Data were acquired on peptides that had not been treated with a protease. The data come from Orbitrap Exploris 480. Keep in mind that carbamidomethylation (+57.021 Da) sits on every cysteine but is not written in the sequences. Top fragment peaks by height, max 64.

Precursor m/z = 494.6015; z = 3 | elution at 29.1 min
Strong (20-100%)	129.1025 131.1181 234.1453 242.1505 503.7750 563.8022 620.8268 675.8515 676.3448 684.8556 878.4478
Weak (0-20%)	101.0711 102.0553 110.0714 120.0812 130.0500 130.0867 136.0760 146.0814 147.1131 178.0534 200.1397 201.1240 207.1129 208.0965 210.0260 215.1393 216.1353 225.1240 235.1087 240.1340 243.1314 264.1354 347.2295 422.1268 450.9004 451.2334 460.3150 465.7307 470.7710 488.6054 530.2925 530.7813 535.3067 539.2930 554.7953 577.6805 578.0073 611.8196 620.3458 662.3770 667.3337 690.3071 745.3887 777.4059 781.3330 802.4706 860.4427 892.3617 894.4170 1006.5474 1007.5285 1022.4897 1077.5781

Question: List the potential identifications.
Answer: IQYAKTDSDIISK (almost certain, 99%)

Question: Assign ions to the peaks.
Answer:
129.1025 y1-H2O
620.8268 y11 2+
676.3448 y12-NH3 2+
684.8556 y12 2+
878.4478 y8
234.1453 y2
242.1505 b2
675.8515 y12-H2O 2+
503.7750 y9 2+
136.0760 imm(Y)
539.2930 y10 2+
225.1240 b2-NH3
147.1131 y1
777.4059 y7
347.2295 y3
1006.5474 y9
662.3770 y6
611.8196 y11-H2O 2+
460.3150 y4
200.1397 int AK
207.1129 int YA-CO
1077.5781 y10
101.0711 imm(Q)
216.1353 y2-H2O
130.0867 y1-NH3
530.2925 y10-H2O 2+
860.4427 y8-H2O
235.1087 int YA
1022.4897 b9
530.7813 y10-NH3 2+
201.1240 int IS

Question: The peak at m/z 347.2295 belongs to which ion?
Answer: The ion y3 gives the peak at m/z 347.2295; it corresponds to the last 3 residues (ISK), charge 1+.

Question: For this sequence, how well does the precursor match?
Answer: The expected m/z is 494.5997, making the error +3.6 ppm.

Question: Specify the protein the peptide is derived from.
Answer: U2 small nuclear ribonucleoprotein B'' (SNRPB2, P08579), residues 81 to 93.

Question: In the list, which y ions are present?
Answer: y1, y2, y3, y4, y6, y7, y8, y9, y10, y11 and y12.